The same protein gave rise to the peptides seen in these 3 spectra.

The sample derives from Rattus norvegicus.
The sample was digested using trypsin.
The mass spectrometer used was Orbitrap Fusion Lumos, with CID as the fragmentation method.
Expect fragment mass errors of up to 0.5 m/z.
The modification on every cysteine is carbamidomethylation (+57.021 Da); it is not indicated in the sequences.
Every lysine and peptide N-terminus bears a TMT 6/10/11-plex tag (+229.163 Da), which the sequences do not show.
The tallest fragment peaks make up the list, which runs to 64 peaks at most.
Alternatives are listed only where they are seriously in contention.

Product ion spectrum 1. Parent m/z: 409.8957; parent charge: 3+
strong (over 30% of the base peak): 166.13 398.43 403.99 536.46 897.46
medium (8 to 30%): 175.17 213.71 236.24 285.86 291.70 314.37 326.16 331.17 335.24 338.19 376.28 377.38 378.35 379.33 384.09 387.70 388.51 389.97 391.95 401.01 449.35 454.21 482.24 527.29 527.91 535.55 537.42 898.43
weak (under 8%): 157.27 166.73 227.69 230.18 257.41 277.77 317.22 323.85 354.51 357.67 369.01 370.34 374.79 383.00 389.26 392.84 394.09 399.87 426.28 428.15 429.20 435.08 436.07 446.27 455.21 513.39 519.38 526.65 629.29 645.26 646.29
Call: SHQSLDRR 0.99
Ion assignments: y2^2 (166.13), y1 (175.17), b2^2 (227.69), b3^2 (291.70), b1 (317.22), y5^2 (323.85), b4-H2O^2 (326.16), y2 (331.17), b4^2 (335.24), y6^2 (387.70), b5^2 (391.95), parent-H2O^3 (403.99), a2 (426.28), y3-H2O (428.15), y3-NH3 (429.20), y3 (446.27), b6^2 (449.35), b2 (454.21), b2 iso1 (455.21), b7^2 (527.29), b6 (897.46), b6 iso1 (898.43)

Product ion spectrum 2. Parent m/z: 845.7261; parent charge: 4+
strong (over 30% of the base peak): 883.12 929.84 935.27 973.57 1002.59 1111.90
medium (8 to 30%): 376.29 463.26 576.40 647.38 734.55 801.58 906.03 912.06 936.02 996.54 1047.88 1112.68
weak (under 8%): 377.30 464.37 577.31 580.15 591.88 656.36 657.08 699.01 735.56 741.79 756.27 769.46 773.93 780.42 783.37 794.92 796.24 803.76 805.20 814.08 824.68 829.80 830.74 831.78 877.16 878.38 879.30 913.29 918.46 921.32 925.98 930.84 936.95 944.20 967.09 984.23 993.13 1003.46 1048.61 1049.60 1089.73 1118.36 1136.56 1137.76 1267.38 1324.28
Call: VLVQVREEEPEAM(+15.99)LPGAQPTLISAISK 0.99
Ion assignments: y1 (376.29), y1 iso1 (377.30), y2 (463.26), y2 iso1 (464.37), y3 (576.40), y3 iso1 (577.31), y4 (647.38), y5 (734.55), y5 iso1 (735.56), b14^2 (935.27), b17^2 (1047.88), b18^2 (1111.90), b21^2 (1267.38)

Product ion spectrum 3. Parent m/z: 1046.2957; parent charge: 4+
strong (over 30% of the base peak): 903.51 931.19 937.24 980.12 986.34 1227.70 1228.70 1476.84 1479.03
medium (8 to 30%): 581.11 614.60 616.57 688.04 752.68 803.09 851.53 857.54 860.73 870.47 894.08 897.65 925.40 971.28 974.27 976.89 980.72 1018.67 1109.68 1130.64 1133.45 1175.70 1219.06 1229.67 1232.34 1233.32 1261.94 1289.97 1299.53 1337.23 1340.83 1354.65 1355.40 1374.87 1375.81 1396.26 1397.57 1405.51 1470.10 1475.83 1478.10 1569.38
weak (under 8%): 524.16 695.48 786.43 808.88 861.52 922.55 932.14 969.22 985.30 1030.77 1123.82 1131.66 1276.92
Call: RVYATILNAGTNTDGCKEQGVTFPSGEAQEQLIR 0.99
Ion assignments: b7^2 (524.16), b8^2 (581.11), y11^2 (614.60), b9^2 (616.57), y12^2 (688.04), b11^2 (695.48), b12^2 (752.68), y6 (786.43), b13^2 or y19^3 (803.09), b18^3 (808.88), y7 (857.54), b14^2 (860.73), b20^3 (870.47), y22^3 (894.08), b21^3 (903.51), b22^3 (937.24), b16^2 (969.22), y8 or b23^3 (986.34), a7 or b24^3 (1018.67), y18^2 (1123.82), y10 (1130.64), y10 iso1 (1131.66), y11 (1227.70), y11 iso1 (1228.70), y20^2 (1232.34), y21^2 (1289.97), b21^2 (1354.65), y12 (1374.87), y12 iso1 (1375.81), y23^2 (1397.57), y13 (1475.83)

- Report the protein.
  Fatty acid synthase (Fasn, P12785).